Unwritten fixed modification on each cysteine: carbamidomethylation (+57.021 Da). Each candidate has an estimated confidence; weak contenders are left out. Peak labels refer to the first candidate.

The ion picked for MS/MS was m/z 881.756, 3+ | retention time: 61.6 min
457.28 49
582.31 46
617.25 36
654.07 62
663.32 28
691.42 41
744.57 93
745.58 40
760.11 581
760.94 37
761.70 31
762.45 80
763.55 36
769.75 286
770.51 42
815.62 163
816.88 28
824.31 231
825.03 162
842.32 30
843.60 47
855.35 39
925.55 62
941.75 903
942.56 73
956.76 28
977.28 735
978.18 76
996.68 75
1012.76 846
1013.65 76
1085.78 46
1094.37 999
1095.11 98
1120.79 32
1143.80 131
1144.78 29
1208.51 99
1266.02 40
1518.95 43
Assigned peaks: none
Suggested sequence: no reliable match

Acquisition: Protease: trypsin. The fragment scans are low resolution (about ±0.5 m/z).